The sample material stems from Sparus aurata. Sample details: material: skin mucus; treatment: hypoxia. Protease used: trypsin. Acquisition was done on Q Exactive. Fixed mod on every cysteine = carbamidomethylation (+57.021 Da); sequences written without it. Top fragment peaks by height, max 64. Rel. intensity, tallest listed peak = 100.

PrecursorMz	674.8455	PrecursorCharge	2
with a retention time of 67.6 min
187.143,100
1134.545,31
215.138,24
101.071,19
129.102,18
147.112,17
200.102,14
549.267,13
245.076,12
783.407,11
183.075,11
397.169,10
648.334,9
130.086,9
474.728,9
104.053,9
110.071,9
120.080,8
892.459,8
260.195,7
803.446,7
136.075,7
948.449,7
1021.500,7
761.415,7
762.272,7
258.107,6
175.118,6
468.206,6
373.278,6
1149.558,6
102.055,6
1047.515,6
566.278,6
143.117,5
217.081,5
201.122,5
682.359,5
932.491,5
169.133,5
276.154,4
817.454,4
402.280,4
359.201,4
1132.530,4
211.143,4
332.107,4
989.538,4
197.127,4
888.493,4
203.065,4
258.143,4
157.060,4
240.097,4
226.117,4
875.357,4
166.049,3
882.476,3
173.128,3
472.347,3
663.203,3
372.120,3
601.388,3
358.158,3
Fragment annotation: {"147.112": "y1 +K", "260.195": "y2 +L", "373.278": "y3 +I", "472.347": "y4 +V", "601.388": "y5 +E", "803.446": "y7 +SD", "932.491": "y8 +E", "1047.515": "y9 +D", "1134.545": "y10 +S", "215.138": "b2 +TL", "129.102": "y1-H2O", "130.086": "y1-NH3", "197.127": "b2-H2O", "187.143": "a2", "332.107": "int. SDE", "102.055": "immonium E"}
Candidates, best first:
1) TLSDESDEVILK, probability 99%
PTMs: none; Elemental formula: C57H97N13O24; Calculated monoisotopic mass: 1347.6769 Da; Precursor mass error: -0.4 ppm; Explained intensity: 45%; Bonds covered: 9 of 11; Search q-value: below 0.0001; Protein match: Protein VAC14 homolog (VAC14, A0A671XQQ6); Protein positions: 470-481; Measured neutral mass: 1347.676 Da